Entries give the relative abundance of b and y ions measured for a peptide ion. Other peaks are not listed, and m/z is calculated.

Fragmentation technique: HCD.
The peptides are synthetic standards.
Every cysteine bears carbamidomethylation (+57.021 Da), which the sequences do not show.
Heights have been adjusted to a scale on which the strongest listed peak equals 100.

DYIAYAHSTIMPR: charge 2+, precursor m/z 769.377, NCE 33
[175.119, 9] <y1>
[272.172, 18] <y2>
[279.098, 93] <b2>
[392.182, 65] <b3>
[403.212, 14] <y3>
[421.221, 26] <y7^2>
[456.740, 10] <y8^2>
[463.219, 33] <b4>
[516.296, 6] <y4>
[538.271, 12] <y9^2>
[573.790, 21] <y10^2>
[617.344, 19] <y5>
[626.282, 6] <b5>
[630.332, 13] <y11^2>
[697.319, 3] <b6>
[704.376, 61] <y6>
[711.864, 3] <y12^2>
[834.378, 4] <b7>
[841.435, 94] <y7>
[912.472, 89] <y8>
[921.410, 2] <b8>
[1022.458, 2] <b9>
[1075.535, 75] <y9>
[1135.542, 2] <b10>
[1146.572, 100] <y10>
[1259.656, 15] <y11>
[1266.582, 3] <b11>

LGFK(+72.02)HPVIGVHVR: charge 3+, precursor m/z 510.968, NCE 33
[171.113, 9] <b2>
[175.119, 31] <y1>
[206.127, 3] <y3^2>
[274.187, 4] <y2>
[284.172, 5] <y5^2>
[340.714, 3] <y6^2>
[376.708, 3] <b6^2>
[411.246, 10] <y3>
[438.774, 9] <y8^2>
[507.304, 22] <y9^2>
[511.295, 15] <b9^2>
[567.336, 36] <y5>
[607.362, 9] <y10^2>
[655.356, 10] <b5>
[680.420, 45] <y6>
[680.896, 5] <y11^2>
[709.407, 39] <y12^2>
[779.489, 11] <y7>
[851.477, 4] <b7>
[876.541, 100] <y8>
[1013.600, 14] <y9>

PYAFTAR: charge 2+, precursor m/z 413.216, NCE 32
[175.119, 16] <y1>
[246.156, 2] <y2>
[247.640, 1] <y4^2>
[261.123, 23] <b2>
[332.160, 11] <b3>
[347.204, 7] <y3>
[364.690, 2] <y6^2>
[479.229, 1] <b4>
[494.272, 28] <y4>
[565.309, 100] <y5>
[651.314, 1] <b6>
[728.373, 77] <y6>

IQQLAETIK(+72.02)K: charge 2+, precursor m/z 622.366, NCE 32
[147.113, 58] <y1>
[242.150, 100] <b2>
[345.705, 3] <y5^2>
[347.229, 53] <y2>
[370.208, 27] <b3>
[437.766, 1] <y7^2>
[460.313, 17] <y3>
[549.314, 7] <b9^2>
[554.330, 2] <b5>
[561.361, 24] <y4>
[690.403, 26] <y5>
[761.440, 59] <y6>
[784.420, 1] <b7>
[874.524, 37] <y7>
[1002.583, 50] <y8>
[1130.642, 1] <y9>

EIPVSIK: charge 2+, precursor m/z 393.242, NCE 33
[147.113, 64] <y1>
[243.134, 6] <b2>
[260.197, 27] <y2>
[272.179, 64] <y5^2>
[347.229, 83] <y3>
[446.297, 41] <y4>
[543.350, 100] <y5>

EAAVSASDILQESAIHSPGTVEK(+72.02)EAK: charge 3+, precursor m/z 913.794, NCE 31
[147.113, 16] <y1>
[174.100, 1] <y3^2>
[201.087, 42] <b2>
[218.150, 8] <y2>
[272.124, 100] <b3>
[347.193, 32] <y3>
[371.193, 27] <b4>
[388.213, 1] <y6^2>
[458.225, 28] <b5>
[529.262, 12] <b6>
[547.309, 27] <y4>
[616.294, 5] <b7>
[676.351, 14] <y5>
[684.362, 5] <y12^2>
[731.321, 10] <b8>
[827.918, 10] <y15^2>
[844.405, 16] <b9>
[891.947, 34] <y16^2>
[933.489, 13] <y8>
[948.489, 22] <y17^2>
[1005.031, 31] <y18^2>
[1030.542, 33] <y9>
[1062.545, 50] <y19^2>
[1097.037, 10] <b22^2>
[1106.061, 52] <y20^2>
[1117.573, 29] <y10>
[1141.579, 10] <y21^2>
[1185.095, 84] <y22^2>
[1234.629, 17] <y23^2>
[1254.632, 29] <y11>
[1270.148, 15] <y24^2>
[1305.667, 1] <y25^2>
[1367.717, 13] <y12>
[1438.754, 2] <y13>
[1654.828, 3] <y15>

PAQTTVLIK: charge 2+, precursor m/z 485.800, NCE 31
[147.113, 100] <y1>
[169.097, 89] <b2>
[260.197, 33] <y2>
[297.156, 32] <b3>
[373.281, 24] <y3>
[437.274, 1] <y8^2>
[472.349, 10] <y4>
[499.251, 11] <b5>
[573.397, 8] <y5>
[598.320, 22] <b6>
[674.445, 45] <y6>
[711.404, 21] <b7>
[802.503, 67] <y7>
[873.540, 86] <y8>